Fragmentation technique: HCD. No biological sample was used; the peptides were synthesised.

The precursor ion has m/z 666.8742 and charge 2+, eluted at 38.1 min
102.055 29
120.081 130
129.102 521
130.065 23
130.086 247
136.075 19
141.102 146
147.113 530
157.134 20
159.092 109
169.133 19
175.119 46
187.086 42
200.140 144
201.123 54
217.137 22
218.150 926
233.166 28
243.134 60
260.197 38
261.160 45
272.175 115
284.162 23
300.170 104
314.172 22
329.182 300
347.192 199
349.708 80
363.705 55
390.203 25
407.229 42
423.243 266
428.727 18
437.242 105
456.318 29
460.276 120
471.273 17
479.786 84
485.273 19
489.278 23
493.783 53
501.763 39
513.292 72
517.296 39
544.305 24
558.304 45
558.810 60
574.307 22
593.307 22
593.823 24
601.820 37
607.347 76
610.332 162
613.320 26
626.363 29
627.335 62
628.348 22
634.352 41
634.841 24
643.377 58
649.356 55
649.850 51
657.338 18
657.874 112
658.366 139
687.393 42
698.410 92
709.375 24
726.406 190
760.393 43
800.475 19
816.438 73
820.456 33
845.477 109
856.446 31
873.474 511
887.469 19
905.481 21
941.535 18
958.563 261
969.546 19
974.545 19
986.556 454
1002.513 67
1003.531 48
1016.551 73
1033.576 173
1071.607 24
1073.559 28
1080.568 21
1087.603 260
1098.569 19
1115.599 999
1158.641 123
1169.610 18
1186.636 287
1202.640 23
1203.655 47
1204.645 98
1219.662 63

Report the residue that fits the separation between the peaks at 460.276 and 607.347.
The difference is 147.071, which corresponds to phenylalanine (F), residue mass 147.068.

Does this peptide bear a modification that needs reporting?
None to report.

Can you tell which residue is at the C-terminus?
Lysine (K).

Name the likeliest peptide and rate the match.
LWGRNVFLEAK [near certain]

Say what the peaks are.
147.113 (y1), 218.150 (y2), 347.192 (y3), 460.276 (y4), 607.347 (y5), 820.456 (y7), 1033.576 (y9), 517.296 (y9²⁺), 1219.662 (y10), 610.332 (y10²⁺), 300.170 (b2), 513.292 (b4), 627.335 (b5), 314.172 (b5²⁺), 726.406 (b6), 363.705 (b6²⁺), 873.474 (b7), 437.242 (b7²⁺), 986.556 (b8), 493.783 (b8²⁺), 1115.599 (b9), 558.304 (b9²⁺), 1186.636 (b10), 593.823 (b10²⁺), 129.102 (y1-H2O), 130.086 (y1-NH3), 200.140 (y2-H2O), 201.123 (y2-NH3), 329.182 (y3-H2O), 1016.551 (y9-NH3), 1202.640 (y10-NH3), 601.820 (y10-NH3²⁺), 709.375 (b6-NH3), 856.446 (b7-NH3), 428.727 (b7-NH3²⁺), 485.273 (b8-NH3²⁺), 1098.569 (b9-NH3), 1169.610 (b10-NH3), 272.175 (a2), 698.410 (a6), 845.477 (a7), 958.563 (a8), 1087.603 (a9), 1158.641 (a10), 657.874 (parent-H2O²⁺), 658.366 (parent-NH3²⁺), 233.166 (int(FL-CO)), 243.134 (int(LE)), 261.160 (int(FL)), 390.203 (int(FLE)), 102.055 (imm E), 120.081 (imm F), 159.092 (imm W), 558.810 (b9²⁺ M+1)

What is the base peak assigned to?
The signal at m/z 1115.599 is annotated b9: the first 9 residues (LWGRNVFLE), charge 1+.

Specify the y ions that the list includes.
y1, y2, y3, y4, y5, y7, y9 and y10.